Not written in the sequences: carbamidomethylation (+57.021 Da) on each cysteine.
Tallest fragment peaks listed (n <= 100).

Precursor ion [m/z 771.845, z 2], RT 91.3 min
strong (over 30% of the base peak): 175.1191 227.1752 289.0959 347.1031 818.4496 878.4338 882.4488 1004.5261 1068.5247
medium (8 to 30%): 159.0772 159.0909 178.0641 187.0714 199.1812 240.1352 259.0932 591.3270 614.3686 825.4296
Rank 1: DACQWGFSGVM[Oxidation]LR
Certainty: 99%
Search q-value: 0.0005 | Protein match: NADH dehydrogenase subunit 7 (nad7, Q3S278) | Observed mass: 1541.675 Da
Peaks accounted for: 159.0772 [a2], 159.0909 [immonium W], 175.1191 [y1], 187.0714 [b2], 289.0959 [internal CQ], 347.1031 [b3], 591.3270 [y5], 818.4496 [y8-CH4SO], 825.4296 [y7], 882.4488 [y8], 1004.5261 [y9-CH4SO], 1068.5247 [y9]

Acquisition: Sample details: organism: Thalassiosira pseudonana; strain: CCMP1335; material: whole cells; treatment: cobalt added (no zinc); time: log phase; medium: EDTA-buffered trace metal seawater medium. Digested with trypsin. MS/MS acquired on Q Exactive.